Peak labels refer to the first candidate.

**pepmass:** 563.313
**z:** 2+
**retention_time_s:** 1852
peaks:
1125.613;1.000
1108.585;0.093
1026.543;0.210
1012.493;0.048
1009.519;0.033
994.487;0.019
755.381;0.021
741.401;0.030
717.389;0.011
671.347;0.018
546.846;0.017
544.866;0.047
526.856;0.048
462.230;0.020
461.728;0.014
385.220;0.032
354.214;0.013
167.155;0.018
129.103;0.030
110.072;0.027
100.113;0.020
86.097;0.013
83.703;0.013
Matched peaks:
| m/z | ion |
|---|---|
| 741.401 | y6+ |
| 385.220 | b3+ |
| 755.381 | b6+ |
| 354.214 | y3-NH3+ |
| 1125.613 | parent+ |
| 86.097 | immonium L/I |
Possible sequences:
1. RLDQNQPRV [0.90]
Chemical formula: C46H80N18O15; Theoretical neutral mass: 1124.6051 Da; Bond coverage: 2 of 8; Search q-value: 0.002; Measured neutral mass: 1124.611 Da

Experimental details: Derived from Homo sapiens. Experimental condition: material: lung tumor tissue; clinical group: non-small cell lung carcinoma; extract: MHC class I immunoprecipitation (W6/32), eluted peptides. Data were acquired on peptides that had not been treated with a protease. Instrument for these spectra: orbitrap.